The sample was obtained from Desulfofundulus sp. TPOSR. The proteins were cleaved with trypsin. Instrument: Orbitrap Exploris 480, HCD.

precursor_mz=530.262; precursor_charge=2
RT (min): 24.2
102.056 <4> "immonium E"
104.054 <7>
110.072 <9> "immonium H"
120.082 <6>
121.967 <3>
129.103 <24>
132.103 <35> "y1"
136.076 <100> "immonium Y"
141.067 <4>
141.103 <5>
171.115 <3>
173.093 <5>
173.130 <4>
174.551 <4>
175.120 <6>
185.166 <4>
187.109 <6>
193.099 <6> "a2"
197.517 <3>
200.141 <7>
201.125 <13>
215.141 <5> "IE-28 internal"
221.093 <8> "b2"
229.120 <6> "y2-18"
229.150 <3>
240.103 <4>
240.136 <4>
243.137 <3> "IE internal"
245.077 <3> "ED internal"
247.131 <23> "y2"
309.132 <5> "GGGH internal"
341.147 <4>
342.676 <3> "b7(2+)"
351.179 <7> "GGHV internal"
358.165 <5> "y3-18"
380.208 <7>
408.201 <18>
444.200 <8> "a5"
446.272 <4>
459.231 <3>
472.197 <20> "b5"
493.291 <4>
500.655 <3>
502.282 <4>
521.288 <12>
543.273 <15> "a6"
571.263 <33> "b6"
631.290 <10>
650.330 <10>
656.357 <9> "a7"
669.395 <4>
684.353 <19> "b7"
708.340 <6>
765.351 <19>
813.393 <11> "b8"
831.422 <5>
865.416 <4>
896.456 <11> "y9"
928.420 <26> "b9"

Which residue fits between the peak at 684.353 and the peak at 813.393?
It works out to 129.040, which fits glutamate (E) (residue mass 129.043).

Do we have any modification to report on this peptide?
No, none.

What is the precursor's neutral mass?
Mass (neutral) 1058.509 Da, computed as (m/z − 1.00728) × 2.

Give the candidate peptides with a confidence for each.
1. YGGGHVIEDL (very high)

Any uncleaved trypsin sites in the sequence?
The peptide contains none.